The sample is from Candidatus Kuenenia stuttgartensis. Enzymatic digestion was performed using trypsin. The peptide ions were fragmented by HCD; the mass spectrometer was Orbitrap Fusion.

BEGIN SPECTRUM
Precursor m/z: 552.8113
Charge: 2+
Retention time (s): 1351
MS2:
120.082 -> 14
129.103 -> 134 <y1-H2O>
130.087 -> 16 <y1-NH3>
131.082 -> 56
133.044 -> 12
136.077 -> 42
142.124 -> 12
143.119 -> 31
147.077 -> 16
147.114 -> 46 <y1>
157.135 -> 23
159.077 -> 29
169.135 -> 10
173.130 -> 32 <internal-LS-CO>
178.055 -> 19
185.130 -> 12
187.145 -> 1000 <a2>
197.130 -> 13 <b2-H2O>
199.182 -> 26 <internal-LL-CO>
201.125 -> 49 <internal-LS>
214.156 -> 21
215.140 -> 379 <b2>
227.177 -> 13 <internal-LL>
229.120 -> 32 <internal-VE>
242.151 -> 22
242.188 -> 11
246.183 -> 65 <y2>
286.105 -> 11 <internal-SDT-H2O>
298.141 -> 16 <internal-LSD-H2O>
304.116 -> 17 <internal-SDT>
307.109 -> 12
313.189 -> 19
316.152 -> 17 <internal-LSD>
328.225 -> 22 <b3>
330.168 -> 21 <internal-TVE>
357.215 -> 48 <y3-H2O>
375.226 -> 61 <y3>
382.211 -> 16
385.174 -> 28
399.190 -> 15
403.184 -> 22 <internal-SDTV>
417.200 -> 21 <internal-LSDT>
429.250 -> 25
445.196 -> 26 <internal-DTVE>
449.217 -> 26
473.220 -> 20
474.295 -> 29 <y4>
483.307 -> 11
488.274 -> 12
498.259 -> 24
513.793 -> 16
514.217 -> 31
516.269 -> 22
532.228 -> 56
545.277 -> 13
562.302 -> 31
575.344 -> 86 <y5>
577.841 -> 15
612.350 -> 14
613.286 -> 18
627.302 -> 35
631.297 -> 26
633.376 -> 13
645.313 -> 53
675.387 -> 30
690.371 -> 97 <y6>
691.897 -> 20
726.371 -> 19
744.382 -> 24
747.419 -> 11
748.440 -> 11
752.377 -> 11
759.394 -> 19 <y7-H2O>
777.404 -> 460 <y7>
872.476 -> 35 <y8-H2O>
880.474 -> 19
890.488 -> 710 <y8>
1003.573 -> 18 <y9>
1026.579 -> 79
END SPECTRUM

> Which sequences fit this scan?
TLLSDTVEVK
Chance of being right: 0.99

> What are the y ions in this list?
y1, y2, y3, y4, y5, y6, y7, y8 and y9.

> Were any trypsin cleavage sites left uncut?
None present.

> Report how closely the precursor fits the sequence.
The m/z calculates to 552.8110, so the error is +0.6 ppm.